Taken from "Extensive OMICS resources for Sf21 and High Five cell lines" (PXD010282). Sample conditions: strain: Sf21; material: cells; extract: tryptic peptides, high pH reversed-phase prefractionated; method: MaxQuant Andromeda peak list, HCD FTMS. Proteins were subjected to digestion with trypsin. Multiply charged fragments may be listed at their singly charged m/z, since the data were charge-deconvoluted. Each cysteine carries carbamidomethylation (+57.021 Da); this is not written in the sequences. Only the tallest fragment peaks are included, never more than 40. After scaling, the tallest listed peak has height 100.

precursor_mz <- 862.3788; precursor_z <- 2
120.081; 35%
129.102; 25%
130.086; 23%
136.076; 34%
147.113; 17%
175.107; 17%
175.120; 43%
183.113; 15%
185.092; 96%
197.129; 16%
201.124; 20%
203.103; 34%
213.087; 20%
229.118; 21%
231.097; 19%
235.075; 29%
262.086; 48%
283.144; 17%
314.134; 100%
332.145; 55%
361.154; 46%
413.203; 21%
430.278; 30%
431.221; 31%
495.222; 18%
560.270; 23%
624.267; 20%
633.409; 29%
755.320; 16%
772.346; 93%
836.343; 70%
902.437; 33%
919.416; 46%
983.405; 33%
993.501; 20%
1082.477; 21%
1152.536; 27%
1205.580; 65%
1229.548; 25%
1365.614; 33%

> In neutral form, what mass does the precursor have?
Taking the proton mass 1.00728 off the m/z and then multiplying by 2 gives 1722.743 Da.

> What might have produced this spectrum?
TTEVFYFPDESNM(ox)K
Est. probability: 0.99

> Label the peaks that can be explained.
120.08 = imm. F | 129.10 = y1-H2O | 130.09 = y1-NH3 | 136.08 = imm. Y | 147.11 = y1 | 175.11 = a2 | 185.09 = b2-H2O | 201.12 = internal EV-CO | 203.10 = b2 | 213.09 = internal PD | 229.12 = internal EV | 231.10 = internal TE | 262.09 = internal NM(ox) | 314.13 = b3-H2O | 332.15 = b3 | 413.20 = b4-H2O | 495.22 = y4 | 560.27 = b5-H2O | 624.27 = y5 | 772.35 = y7-CH4SO | 836.34 = y7 | 919.42 = y8-CH4SO | 983.41 = y8 | 1082.48 = b9-H2O | 1229.55 = b10

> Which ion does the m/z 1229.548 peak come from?
m/z 1229.548 = b10; the first 10 residues (TTEVFYFPDE), charge 1+.

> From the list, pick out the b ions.
b2, b3 and b10.

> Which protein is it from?
Autophagy-related protein 2 (SFRICE_002987, A0A2H1W423, Spodoptera frugiperda), residues 1503 to 1516 (not unique: other genes encoding it, 1).